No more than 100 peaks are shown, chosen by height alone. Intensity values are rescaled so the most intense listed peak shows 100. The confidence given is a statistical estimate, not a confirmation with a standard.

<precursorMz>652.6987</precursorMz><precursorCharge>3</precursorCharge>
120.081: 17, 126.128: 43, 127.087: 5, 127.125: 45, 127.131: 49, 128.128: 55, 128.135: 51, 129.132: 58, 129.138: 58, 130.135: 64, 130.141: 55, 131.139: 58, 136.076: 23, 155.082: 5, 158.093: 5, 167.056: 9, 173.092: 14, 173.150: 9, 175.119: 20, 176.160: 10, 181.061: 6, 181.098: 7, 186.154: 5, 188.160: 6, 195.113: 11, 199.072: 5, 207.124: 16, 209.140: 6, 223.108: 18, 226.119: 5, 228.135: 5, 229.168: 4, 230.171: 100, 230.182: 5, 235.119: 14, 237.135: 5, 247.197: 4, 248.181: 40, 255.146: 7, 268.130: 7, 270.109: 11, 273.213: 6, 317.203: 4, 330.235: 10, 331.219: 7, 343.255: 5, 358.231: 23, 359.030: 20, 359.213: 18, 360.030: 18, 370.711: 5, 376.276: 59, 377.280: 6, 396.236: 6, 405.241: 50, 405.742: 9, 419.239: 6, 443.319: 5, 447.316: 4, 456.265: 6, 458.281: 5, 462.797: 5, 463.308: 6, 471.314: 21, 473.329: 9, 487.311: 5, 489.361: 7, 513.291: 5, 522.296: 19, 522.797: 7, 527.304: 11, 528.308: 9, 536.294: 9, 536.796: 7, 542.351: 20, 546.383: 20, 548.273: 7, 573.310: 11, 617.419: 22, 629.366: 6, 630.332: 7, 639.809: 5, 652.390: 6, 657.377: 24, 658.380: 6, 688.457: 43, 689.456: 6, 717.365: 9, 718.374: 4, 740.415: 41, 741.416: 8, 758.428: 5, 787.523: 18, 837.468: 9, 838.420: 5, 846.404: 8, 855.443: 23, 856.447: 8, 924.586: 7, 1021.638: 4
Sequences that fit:
1. [TMT6plex]-QIADT[Phospho]PPHVAAGLK[TMT6plex] - very strong, 99%
Calculated mass: 1955.0647 Da | Backbone bonds with an ion: 12 of 13 | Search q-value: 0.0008 | Measured neutral mass: 1955.074 Da
Peak annotations: y1 376.276, y2 489.361, y3 546.383, y4 617.419, y5 688.457, y6 787.523, y7 924.586, y7(2+) 462.797, y8 1021.638, b1 358.231, b2 471.314, b3 542.351, b4 657.377, b5-H3PO4 740.415, b6-H3PO4 837.468, b8-H3PO4(2+) 536.294, a1 330.235, a2 443.319, whole tag 230.171, reporter ion 126.128, reporter ion 127.125, reporter ion 127.131, reporter ion 128.128, reporter ion 128.135, reporter ion 129.132, reporter ion 129.138, reporter ion 130.135, reporter ion 130.141, reporter ion 131.139, y1 isotope 377.280, b8-H3PO4(2+) isotope 536.796, b4 isotope 658.380, y5 isotope 689.456, b5-H3PO4 isotope 741.416

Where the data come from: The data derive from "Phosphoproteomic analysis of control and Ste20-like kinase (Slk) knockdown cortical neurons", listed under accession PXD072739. The sample derives from Mus musculus. Conditions of this sample: material: cultured cortical neurons; time: 14-15 days in vitro; medium: Basal Medium Eagle with B-27, FBS, glucose, L-glutamine; extract: phosphopeptide enrichment; mixed conditions: control vector (channels 126-128C) and Slk knockdown shRNA (channels 129N-131). Digestion enzyme: trypsin. Spectra were recorded on Q Exactive using HCD fragmentation.